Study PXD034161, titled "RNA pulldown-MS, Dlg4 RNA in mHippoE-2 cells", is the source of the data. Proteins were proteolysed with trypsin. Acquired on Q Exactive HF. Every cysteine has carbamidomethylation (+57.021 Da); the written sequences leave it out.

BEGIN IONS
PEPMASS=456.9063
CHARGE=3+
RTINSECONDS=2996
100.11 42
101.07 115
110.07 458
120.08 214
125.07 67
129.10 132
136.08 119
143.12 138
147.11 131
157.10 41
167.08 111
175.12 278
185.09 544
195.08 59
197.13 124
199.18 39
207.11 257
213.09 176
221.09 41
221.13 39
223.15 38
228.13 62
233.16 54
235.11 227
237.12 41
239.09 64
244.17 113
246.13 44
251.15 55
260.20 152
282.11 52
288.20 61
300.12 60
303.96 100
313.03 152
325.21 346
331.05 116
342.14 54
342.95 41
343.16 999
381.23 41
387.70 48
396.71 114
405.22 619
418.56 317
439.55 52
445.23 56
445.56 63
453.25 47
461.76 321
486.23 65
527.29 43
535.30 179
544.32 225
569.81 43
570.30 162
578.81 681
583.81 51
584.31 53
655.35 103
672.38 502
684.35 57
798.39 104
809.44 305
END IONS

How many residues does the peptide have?
Length: 11 residues.

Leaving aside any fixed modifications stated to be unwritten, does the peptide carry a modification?
None to report.

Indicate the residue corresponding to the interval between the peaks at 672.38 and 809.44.
Difference 137.06, in line with histidine (H) (residue mass 137.06).

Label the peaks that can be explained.
101.07	imm(Q)
110.07	imm(H)
120.08	imm(F)
175.12	y1
185.09	a2
195.08	b2-H2O
207.11	internal SF-CO
213.09	b2
223.15	internal LH-CO
235.11	internal SF
251.15	internal LH
282.11	b3-H2O
288.20	y2
300.12	b3
396.71	y6-NH3(2+)
405.22	y6(2+)
418.56	y10(3+)
453.25	y7-NH3(2+)
461.76	y7(2+)
527.29	y4-NH3
535.30	y8(2+)
544.32	y4
569.81	y9-H2O(2+)
570.30	y9-NH3(2+)
578.81	y9(2+)
655.35	y5-NH3
672.38	y5
809.44	y6

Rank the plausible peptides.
{"DPSFLHQQQLR": "99%"}